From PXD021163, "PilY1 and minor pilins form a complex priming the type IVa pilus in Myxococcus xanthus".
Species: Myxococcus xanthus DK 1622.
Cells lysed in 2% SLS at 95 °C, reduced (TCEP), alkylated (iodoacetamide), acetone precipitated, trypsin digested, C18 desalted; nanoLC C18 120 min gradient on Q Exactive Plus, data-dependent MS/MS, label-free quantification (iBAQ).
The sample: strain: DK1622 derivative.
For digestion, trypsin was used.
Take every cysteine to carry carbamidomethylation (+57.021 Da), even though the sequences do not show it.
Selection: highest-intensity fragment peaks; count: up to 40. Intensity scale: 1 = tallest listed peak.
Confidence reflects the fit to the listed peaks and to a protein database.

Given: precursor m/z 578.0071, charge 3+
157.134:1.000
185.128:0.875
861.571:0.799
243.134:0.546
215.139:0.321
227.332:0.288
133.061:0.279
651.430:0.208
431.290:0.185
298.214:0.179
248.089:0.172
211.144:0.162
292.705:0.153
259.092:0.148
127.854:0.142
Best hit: AILEELSDPLLHLLR
P(correct): 90%
Could also be: none close
Modified residues: none | Chemical formula: C79H134N20O23 | Calculated mass: 1730.9931 Da | Explained intensity: 81% | Backbone bonds with an ion: 4 of 14 | Protein's organism: Myxococcus xanthus | Order not shown by the fragments: A1-I2, E4-D8, P9-L10, L11-R15
Interpreted peaks:
157.134:1.000 [a2]
185.128:0.875 [b2]
861.571:0.799 [y7]
243.134:0.546 [int LE]
215.139:0.321 [int LE-CO]
227.332:0.288 [?]
133.061:0.279 [?]
651.430:0.208 [y5]
431.290:0.185 [y7++]
298.214:0.179 [b3]
248.089:0.172 [?]
211.144:0.162 [int PL]
292.705:0.153 [?]
259.092:0.148 [int EE]
127.854:0.142 [?]